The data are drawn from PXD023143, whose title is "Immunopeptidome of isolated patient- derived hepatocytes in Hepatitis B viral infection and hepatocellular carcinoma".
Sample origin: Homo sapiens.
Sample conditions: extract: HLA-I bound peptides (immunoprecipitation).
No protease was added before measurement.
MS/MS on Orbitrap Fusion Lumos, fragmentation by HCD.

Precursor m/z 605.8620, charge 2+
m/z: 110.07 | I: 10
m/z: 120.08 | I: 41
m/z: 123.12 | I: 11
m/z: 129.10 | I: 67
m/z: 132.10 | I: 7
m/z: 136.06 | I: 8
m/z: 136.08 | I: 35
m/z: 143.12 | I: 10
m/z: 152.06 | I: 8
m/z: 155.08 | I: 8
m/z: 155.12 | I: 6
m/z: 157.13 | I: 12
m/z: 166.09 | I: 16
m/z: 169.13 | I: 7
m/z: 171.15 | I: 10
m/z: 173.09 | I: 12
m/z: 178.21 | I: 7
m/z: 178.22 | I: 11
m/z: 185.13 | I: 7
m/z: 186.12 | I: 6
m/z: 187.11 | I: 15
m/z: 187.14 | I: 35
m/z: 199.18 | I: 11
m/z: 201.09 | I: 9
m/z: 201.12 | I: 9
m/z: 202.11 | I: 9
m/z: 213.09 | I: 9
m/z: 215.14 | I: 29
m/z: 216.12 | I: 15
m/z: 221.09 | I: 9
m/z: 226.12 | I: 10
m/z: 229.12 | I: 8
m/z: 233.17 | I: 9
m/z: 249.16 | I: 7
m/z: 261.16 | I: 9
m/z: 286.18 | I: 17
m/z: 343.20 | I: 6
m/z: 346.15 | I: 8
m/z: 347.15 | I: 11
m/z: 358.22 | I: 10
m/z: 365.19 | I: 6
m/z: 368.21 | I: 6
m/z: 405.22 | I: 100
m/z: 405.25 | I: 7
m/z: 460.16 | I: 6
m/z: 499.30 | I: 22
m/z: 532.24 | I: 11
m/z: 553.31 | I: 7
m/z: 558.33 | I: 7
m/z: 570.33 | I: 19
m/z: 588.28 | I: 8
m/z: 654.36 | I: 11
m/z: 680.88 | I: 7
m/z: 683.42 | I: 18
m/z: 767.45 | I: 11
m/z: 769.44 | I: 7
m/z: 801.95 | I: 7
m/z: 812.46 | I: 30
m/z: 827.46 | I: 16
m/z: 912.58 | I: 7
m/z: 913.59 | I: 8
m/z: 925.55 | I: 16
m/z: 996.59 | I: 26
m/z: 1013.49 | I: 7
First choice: TLAIELAPRNI
Confidence: 0.99
Modified residues: none
Elemental formula: C54H95N15O16
Calculated mass: 1209.7081 Da
Bonds covered: 7 of 10
Marked peaks: a_2 187.14 | y_7 812.46 | b_2 215.14 | y_9 996.59 | y_4 499.30 | y_5 570.33 | y_6 683.42 | b_3 286.18 | y_8 925.55 | y_2-NH3 229.12 | y_1 132.10 | y_5-NH3 553.31